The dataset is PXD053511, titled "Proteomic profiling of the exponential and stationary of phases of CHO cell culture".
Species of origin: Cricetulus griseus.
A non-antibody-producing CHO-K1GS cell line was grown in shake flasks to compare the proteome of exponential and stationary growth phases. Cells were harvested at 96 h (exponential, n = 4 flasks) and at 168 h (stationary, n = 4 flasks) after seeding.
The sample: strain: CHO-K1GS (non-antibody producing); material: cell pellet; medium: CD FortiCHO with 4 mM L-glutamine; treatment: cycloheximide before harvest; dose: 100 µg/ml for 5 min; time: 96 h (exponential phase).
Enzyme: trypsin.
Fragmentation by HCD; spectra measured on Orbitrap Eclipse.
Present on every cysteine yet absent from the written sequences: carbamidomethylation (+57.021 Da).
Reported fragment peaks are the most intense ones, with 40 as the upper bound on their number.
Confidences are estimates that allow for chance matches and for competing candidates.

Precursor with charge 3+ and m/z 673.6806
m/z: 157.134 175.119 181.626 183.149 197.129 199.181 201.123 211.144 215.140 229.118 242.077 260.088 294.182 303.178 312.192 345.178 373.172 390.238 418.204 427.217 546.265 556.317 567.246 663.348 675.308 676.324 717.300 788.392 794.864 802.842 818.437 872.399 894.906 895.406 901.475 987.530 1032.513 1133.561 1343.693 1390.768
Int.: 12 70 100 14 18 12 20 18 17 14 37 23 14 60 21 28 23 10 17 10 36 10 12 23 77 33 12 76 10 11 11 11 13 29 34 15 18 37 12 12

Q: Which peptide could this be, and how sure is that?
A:
* DSGLFGVPLTMLLEQDQR (near certain)

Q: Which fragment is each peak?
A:
175.12 → y1
183.15 → internal-PL-28
197.13 → internal-VP
211.14 → internal-PL
215.14 → internal-LT
242.08 → b3-18
260.09 → b3
294.18 → internal-PLT-18
303.18 → y2
312.19 → internal-PLT
345.18 → a4
373.17 → b4
418.20 → y3
546.27 → y4
556.32 → internal-PLTML
663.35 → y11-18^2
675.31 → y5
676.32 → b7
788.39 → y6
901.48 → y7
1032.51 → y8
1133.56 → y9
1343.69 → y11

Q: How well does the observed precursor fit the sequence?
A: From the calculated m/z, 673.6787, an error of +2.8 ppm follows.